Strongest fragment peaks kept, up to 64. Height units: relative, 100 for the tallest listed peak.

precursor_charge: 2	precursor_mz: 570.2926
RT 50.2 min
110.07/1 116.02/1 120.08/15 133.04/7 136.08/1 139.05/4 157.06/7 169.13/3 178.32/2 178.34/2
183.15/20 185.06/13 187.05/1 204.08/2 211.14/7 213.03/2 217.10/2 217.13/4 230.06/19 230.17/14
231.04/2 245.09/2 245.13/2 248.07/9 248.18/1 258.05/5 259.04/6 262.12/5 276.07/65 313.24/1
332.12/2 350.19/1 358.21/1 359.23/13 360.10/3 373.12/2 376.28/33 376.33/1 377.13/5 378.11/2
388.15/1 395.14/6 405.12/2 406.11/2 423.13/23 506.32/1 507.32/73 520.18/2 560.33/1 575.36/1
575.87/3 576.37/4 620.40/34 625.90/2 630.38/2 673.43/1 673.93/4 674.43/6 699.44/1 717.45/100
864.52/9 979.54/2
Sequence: C[+57.0215]DFPIMK[+229.1629] (0.99)
Theoretical neutral mass: 1138.5718 Da
Intensity explained: 78%
From protein: Lactoylglutathione lyase (GLO1, Q04760)
Position in protein: 61-67
Organism: Homo sapiens
Stretches of unproven order: none
Ion assignments: 120.08 -> immonium F | 133.04 -> a1 | 183.15 -> PI-CO internal | 211.14 -> PI internal | 217.13 -> FP-CO internal | 230.17 -> whole tag | 245.13 -> FP internal | 248.07 -> a2 | 258.05 -> b2-H2O | 276.07 -> b2 | 358.21 -> FPI internal | 359.23 -> y4 2+ | 376.28 -> y1 | 395.14 -> a3 | 405.12 -> b3-H2O | 423.13 -> b3 | 507.32 -> y2 | 520.18 -> b4 | 620.40 -> y3 | 699.44 -> y4-H2O | 717.45 -> y4 | 864.52 -> y5 | 979.54 -> y6

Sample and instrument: This sample is of Homo sapiens origin. Conditions of this sample: material: cultured cells. Digestion enzyme: trypsin. Acquired on Orbitrap Fusion Lumos with HCD.